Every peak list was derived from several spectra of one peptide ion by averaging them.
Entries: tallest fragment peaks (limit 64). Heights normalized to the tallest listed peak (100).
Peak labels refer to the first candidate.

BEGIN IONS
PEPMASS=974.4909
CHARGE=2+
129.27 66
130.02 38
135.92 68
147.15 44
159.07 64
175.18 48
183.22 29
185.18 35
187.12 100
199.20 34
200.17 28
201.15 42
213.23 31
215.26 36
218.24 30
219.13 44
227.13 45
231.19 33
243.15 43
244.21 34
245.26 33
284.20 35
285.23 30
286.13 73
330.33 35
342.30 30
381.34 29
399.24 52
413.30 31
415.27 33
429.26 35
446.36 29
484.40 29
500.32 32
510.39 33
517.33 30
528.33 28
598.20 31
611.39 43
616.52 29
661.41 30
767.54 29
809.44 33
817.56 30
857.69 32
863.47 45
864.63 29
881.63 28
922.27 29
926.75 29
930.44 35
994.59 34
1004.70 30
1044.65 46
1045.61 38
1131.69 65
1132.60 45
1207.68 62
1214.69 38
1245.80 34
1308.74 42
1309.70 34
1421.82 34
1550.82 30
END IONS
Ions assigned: 175.18 = y1 +R, 446.36 = y4 +PSS, 517.33 = y5 +A, 863.47 = y8 +AFQ, 994.59 = y9 +M, 1131.69 = y10 +H, 219.13 = b2 +AF, 817.56 = b8, 201.15 = b2-H2O, 864.63 = y8 isotope, 1132.60 = y10 isotope
Candidate: AFLSADVIHMAFQAPSSR - 90%
PTMs: none | Formula: C87H134N24O25S | Calculated mass: 1946.9673 Da | Explained intensity: 18% | Backbone bonds with an ion: 7 of 17 | Order taken from the database: A1-F2, L3-I8, A11-Q13, P15-S17

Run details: The sample was sourced from Zea mays. Fragment ions were generated by HCD. Fragments were measured at unit resolution, so match them within 0.5 m/z.